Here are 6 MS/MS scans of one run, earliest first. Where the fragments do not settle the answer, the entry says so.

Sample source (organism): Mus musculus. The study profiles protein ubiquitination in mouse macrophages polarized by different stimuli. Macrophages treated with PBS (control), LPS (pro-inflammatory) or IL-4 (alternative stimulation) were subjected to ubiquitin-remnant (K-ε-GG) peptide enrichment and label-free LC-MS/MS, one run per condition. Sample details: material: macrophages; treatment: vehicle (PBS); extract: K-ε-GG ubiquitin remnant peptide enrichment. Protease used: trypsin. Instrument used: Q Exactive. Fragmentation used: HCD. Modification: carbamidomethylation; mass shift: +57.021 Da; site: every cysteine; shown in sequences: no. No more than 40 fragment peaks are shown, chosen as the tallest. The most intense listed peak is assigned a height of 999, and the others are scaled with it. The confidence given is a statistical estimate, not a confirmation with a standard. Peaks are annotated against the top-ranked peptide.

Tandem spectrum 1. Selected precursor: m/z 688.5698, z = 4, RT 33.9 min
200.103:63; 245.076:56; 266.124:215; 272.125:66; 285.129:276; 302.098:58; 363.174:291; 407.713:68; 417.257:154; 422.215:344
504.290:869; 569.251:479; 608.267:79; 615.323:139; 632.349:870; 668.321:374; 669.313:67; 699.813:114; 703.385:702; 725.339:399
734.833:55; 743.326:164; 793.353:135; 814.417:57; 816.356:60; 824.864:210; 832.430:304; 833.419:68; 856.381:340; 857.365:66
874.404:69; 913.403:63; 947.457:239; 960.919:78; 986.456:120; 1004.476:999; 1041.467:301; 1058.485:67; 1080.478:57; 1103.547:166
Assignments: 417.257 = y2 +K[GG]R; 504.290 = y3 +S; 632.349 = y4 +Q; 703.385 = y5 +A; 832.430 = y6 +E; 947.457 = y7 +D; 1004.476 = y8 +G; 1103.547 = y9 +V; 734.833 = y12++ +DSY; 266.124 = b2 +HQ; 422.215 = b4 +GV; 569.251 = b5 +M[Oxidation]; 285.129 = b5++; 668.321 = b6 +V; 725.339 = b7 +G; 363.174 = b7++; 856.381 = b8 +M; 913.403 = b9 +G; 1041.467 = b10 +Q; 699.813 = b12++ +K[GG]D; 743.326 = b13++ +S; 824.864 = b14++ +Y; 874.404 = b15++ +V; 615.323 = y4-NH3; 814.417 = y6-H2O; 407.713 = y6-H2O++; 816.356 = b14-NH3++; 200.103 = AQ internal; 245.076 = DE internal; 272.125 = VGD internal; 302.098 = GDE internal; 608.267 = K[GG]DSY internal
Proposed sequence: HQGVM[Oxidation]VGMGQK[GG]DSYVGDEAQSK[GG]R
Reliability: about even

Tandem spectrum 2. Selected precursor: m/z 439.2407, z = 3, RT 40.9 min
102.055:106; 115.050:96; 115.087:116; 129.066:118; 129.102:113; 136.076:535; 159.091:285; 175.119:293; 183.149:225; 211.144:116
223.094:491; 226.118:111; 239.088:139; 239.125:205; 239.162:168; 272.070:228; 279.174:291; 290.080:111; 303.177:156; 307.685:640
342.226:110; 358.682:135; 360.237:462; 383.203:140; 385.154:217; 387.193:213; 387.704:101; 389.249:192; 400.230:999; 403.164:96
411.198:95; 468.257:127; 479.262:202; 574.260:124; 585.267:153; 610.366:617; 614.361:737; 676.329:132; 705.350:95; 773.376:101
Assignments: 175.119 = y1 +R; 303.177 = y2 +Q; 400.230 = y3 +P; 610.366 = y5 +PL; 705.350 = b5; 383.203 = y3-NH3; 411.198 = b3-H2O; 574.260 = b4-H2O; 102.055 = a1; 136.076 = Imm-Y
Proposed sequence: EGK[GG]YIPLPQR isolated at M+1
Reliability: about even

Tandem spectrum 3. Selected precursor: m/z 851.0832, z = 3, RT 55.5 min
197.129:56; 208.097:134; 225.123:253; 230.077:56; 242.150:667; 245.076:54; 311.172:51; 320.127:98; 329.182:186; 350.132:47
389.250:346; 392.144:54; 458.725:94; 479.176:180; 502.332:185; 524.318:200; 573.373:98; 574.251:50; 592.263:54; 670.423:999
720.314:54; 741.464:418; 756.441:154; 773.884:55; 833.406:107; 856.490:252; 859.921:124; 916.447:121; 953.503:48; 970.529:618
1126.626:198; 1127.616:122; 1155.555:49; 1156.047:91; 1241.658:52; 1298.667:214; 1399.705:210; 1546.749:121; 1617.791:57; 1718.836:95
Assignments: 389.250 = y2 +K[GG]K; 502.332 = y3 +L; 573.373 = y4 +A; 670.423 = y5 +P; 741.464 = y6 +A; 856.490 = y7 +D; 970.529 = y8 +N; 1126.626 = y10 +GV; 1241.658 = y11 +D; 1298.667 = y12 +G; 1399.705 = y13 +T; 1546.749 = y14 +M[Oxidation]; 773.884 = y14++; 1617.791 = y15 +A; 1718.836 = y16 +T; 859.921 = y16++; 916.447 = y17++ +I; 1155.555 = y21++; 242.150 = b2 +LQ; 329.182 = b3 +S; 720.314 = b6 +FDE; 833.406 = b7 +I; 953.503 = y8-NH3; 225.123 = b2-NH3; 311.172 = b3-H2O; 574.251 = b5-NH3; 230.077 = ND internal; 245.076 = DE internal; 320.127 = TAM[Oxidation] internal; 350.132 = SFD internal; 392.144 = FDE internal; 479.176 = SFDE internal; 524.318 = PALK[GG] internal; 1156.047 = y21++ isotope
Proposed sequence: LQSFDEITAM[Oxidation]TGDGVNDAPALK[GG]K
Reliability: almost certain
Precursor mass error: +0.2 ppm

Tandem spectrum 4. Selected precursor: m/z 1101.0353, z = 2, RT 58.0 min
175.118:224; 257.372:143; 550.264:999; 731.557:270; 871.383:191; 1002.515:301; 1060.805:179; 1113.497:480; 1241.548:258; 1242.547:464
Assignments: 175.118 = y1 +R; 550.264 = y4 +PYD; 871.383 = y7 +GYT; 1113.497 = y9 +QN; 1241.548 = y10 +Q; 1242.547 = y10 isotope
Proposed sequence: LIK[GG]DDFLQQNGYTPYDR isolated at M+1
Reliability: highly likely

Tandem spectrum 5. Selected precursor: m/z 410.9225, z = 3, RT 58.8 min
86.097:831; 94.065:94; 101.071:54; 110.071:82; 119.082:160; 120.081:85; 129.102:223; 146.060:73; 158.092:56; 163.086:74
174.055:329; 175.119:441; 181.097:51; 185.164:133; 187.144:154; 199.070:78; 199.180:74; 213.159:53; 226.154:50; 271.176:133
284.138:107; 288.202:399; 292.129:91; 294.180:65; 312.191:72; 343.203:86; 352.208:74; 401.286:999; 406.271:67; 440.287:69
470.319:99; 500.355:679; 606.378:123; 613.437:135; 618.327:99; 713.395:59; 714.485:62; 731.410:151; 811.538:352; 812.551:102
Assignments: 175.119 = y1 +R; 288.202 = y2 +L; 401.286 = y3 +I; 500.355 = y4 +V; 613.437 = y5 +L; 714.485 = y6 +T; 811.538 = y7 +P; 406.271 = y7++; 470.319 = y8++ +K; 292.129 = b2 +TW[Trp->Kynurenin]; 618.327 = b5 +KPT; 731.410 = b6 +L; 158.092 = y1-NH3; 271.176 = y2-NH3; 713.395 = b6-H2O; 185.164 = LV-CO internal; 213.159 = LV internal; 226.154 = KP internal; 294.180 = PTL-H2O internal; 312.191 = PTL internal; 440.287 = KPTL internal; 86.097 = Imm-L/I
Proposed sequence: TW[Trp->Kynurenin]KPTLVILR
Reliability: highly likely
Precursor mass error: -3.2 ppm

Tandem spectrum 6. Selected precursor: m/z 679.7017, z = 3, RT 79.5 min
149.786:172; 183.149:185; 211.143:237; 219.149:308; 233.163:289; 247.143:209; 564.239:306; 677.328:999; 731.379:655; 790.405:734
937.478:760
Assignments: 564.239 = y4; 677.328 = y5 +L; 790.405 = y6 +L; 937.478 = y7 +F; 247.143 = b2 +VF; 219.149 = a2
Proposed sequence: VFIK[GG]APESLFLLEEMR isolated at M+1
Reliability: highly likely